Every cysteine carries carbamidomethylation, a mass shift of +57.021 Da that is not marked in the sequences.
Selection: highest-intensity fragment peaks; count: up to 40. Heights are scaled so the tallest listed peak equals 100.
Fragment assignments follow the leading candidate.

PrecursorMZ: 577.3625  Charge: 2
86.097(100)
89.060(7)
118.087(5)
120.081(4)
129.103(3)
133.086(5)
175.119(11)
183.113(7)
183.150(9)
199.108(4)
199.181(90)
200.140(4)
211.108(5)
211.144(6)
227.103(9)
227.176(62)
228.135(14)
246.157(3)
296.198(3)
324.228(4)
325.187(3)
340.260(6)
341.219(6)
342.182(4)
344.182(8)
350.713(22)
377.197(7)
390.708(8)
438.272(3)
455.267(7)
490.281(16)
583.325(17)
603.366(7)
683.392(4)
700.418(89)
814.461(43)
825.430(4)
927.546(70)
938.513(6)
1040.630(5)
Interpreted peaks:
y1 +R: 175.119
y2 +A: 246.157
y3 +M: 377.197
y4 +L: 490.281
y5 +I: 603.366
y6 +P: 700.418
y6^2: 350.713
y7 +N: 814.461
y8 +L: 927.546
y9 +I: 1040.630
b2 +II: 227.176
b3 +L: 340.260
y6-NH3: 683.392
a2: 199.181
internal PI-CO: 183.150
internal LN-CO: 200.140
internal PI: 211.144
internal LN: 228.135
internal PIL: 324.228
internal LNP: 325.187
internal ILN: 341.219
internal ILNP: 438.272
internal PILM: 455.267
imm. L/I: 86.097
Interpretation: IILNPILMAR (very high)
Modifications: none
Chemical formula: C53H96N14O12S
Monoisotopic mass: 1152.7053 Da
Error: +4.5 ppm
From protein: Multidrug efflux system protein (acrB, A0A0S4KMK0)
Precursor neutral mass: 1152.710 Da
Order not fixed by the main ion series: none

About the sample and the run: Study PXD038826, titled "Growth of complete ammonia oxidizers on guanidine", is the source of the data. Organism of origin: Candidatus Nitrospira inopinata. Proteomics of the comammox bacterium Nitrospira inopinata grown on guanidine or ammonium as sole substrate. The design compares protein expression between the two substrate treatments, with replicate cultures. Digest: trypsin. The spectra come from Q Exactive HF, and fragmentation was by HCD.